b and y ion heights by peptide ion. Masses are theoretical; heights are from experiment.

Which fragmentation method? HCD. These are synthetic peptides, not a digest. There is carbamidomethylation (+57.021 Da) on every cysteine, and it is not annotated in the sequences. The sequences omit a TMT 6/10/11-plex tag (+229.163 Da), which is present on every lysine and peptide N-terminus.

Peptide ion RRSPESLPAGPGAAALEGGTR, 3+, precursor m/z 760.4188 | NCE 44
175.119 / 84 = y1
193.639 / 4 = b1++
271.690 / 9 = b2++
276.167 / 7 = y2
333.188 / 5 = y3
386.271 / 26 = b1
390.210 / 100 = y4
428.254 / 44 = b5++
471.770 / 20 = b6++
500.265 / 4 = y11++
519.252 / 27 = y5
528.312 / 5 = b7++
542.372 / 5 = b2
576.838 / 9 = b8++
612.357 / 17 = b9++
632.336 / 43 = y6
640.867 / 32 = b10++
689.394 / 5 = b11++
703.373 / 44 = y7
717.904 / 24 = b12++
753.423 / 11 = b13++
774.410 / 55 = y8
788.941 / 8 = b14++
824.460 / 7 = b15++
845.448 / 27 = y9
855.500 / 11 = b5
902.469 / 58 = y10
942.532 / 8 = b6
999.522 / 38 = y11
1056.543 / 43 = y12
1127.580 / 31 = y13
1224.633 / 35 = y14

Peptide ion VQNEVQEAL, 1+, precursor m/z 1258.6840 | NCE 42
132.102 / 3 = y1
203.139 / 2 = y2
329.239 / 100 = b1
457.297 / 73 = b2
571.340 / 65 = b3
700.383 / 70 = b4
799.451 / 13 = b5
927.510 / 6 = b6
1056.552 / 2 = b7

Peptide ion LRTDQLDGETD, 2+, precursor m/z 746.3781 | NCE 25
235.092 / 11 = y2
343.254 / 1 = b1
421.157 / 1 = y4
422.248 / 2 = b5++
478.790 / 4 = b6++
499.355 / 1 = b2
536.303 / 100 = b7++
564.814 / 2 = b8++
629.335 / 35 = b9++
649.268 / 1 = y6
679.859 / 33 = b10++
715.430 / 18 = b4
777.326 / 9 = y7
843.489 / 1 = b5
956.573 / 1 = b6
1071.600 / 2 = b7
1257.664 / 3 = b9

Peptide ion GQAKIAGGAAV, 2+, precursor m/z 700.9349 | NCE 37
118.086 / 1 = y1
189.123 / 5 = y2
287.192 / 9 = b1
415.250 / 12 = b2
445.241 / 1 = y6
458.295 / 3 = y8++
478.818 / 35 = b5++
486.287 / 8 = b3
514.337 / 47 = b6++
542.848 / 26 = b7++
571.358 / 66 = b8++
606.877 / 100 = b9++
642.395 / 65 = b10++
843.545 / 7 = b4
915.582 / 4 = y8
956.629 / 4 = b5
986.620 / 6 = y9
1027.666 / 4 = b6
1084.688 / 1 = b7
1114.678 / 2 = y10
1141.709 / 2 = b8
1212.746 / 1 = b9

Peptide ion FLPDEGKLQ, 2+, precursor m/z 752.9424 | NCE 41
377.239 / 100 = b1
490.323 / 45 = b2
617.418 / 5 = y3
623.366 / 9 = b7++
674.440 / 16 = y4
702.402 / 19 = b4
803.482 / 19 = y5
831.445 / 7 = b5
918.509 / 7 = y6
1015.562 / 37 = y7
1128.646 / 7 = y8

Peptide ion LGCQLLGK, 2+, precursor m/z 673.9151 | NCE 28
343.254 / 63 = b1
376.276 / 48 = y1
400.276 / 28 = b2
433.297 / 100 = y2
546.381 / 69 = y3
560.306 / 29 = b3
659.465 / 39 = y4
688.365 / 62 = b4
787.524 / 22 = y5
801.449 / 71 = b5
914.533 / 59 = b6
947.555 / 17 = y6
971.555 / 20 = b7
1004.576 / 95 = y7

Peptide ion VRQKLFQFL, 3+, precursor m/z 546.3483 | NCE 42
132.102 / 71 = y1
243.174 / 26 = b2++
279.170 / 63 = y2
307.203 / 5 = b3++
329.239 / 32 = b1
485.340 / 37 = b2
485.832 / 26 = b4++
542.374 / 53 = b5++
613.398 / 26 = b3
615.908 / 100 = b6++
654.903 / 8 = y8++
679.937 / 74 = b7++
753.471 / 8 = b8++
1024.639 / 5 = y6

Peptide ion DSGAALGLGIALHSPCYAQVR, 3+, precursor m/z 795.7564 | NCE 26
175.119 / 7 = y1
559.264 / 38 = y9++
560.288 / 6 = b4
615.806 / 17 = y10++
631.325 / 10 = b5
651.325 / 12 = y11++
703.404 / 72 = b13++
744.409 / 11 = b6
746.920 / 88 = b14++
801.430 / 27 = b7
821.430 / 5 = y15++
893.430 / 100 = y7
914.514 / 15 = b8
971.536 / 47 = b9
980.462 / 94 = y8
1021.036 / 7 = y20++
1056.541 / 5 = b19++
1084.620 / 17 = b10
1106.075 / 8 = b20++
1117.521 / 67 = y9
1155.657 / 31 = b11
1230.605 / 21 = y10
1268.741 / 43 = b12
1301.642 / 27 = y11